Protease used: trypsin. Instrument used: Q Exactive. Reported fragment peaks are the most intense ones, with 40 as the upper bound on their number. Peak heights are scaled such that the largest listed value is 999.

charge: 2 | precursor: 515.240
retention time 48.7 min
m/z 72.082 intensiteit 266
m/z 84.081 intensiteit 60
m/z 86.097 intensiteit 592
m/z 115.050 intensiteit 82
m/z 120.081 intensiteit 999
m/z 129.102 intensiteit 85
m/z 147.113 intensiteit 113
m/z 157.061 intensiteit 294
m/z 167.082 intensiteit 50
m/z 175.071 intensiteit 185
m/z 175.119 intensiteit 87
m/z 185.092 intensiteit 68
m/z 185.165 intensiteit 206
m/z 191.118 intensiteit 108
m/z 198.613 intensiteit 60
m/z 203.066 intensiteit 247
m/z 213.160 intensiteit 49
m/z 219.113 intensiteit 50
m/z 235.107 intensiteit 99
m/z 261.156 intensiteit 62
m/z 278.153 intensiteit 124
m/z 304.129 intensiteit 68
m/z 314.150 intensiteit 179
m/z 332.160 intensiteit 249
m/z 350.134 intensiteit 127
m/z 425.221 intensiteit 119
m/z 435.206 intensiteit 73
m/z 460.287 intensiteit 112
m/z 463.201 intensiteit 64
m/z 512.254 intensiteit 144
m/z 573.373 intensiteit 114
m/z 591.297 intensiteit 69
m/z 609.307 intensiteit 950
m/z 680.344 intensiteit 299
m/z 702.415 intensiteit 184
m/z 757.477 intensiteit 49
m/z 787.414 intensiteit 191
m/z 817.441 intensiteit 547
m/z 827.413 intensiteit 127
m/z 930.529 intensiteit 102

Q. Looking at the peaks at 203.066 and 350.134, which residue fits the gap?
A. Gap: 147.068 | Match: phenylalanine (F) | Residue mass: 147.068

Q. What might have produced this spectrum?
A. SDFAPSFMK
Reliability: 0.99

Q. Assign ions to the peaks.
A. 84.08 immonium K-NH3, 120.08 immonium F, 129.10 y1-H2O, 147.11 y1, 167.08 PS-H2O internal, 175.07 a2, 185.09 PS internal, 191.12 FA-CO internal, 203.07 b2, 219.11 FA internal, 235.11 SF internal, 278.15 y2, 332.16 y6-NH3++, 350.13 b3, 425.22 y3, 463.20 PSFM internal, 512.25 y4, 591.30 y5-H2O, 609.31 y5, 680.34 y6, 827.41 y7
Likely co-fragmented peptide: VLDELTLAR [z=2] - 175.12 y1, 213.16 b2, 460.29 y4, 573.37 y5, 702.42 y6, 817.44 y7, 930.53 y8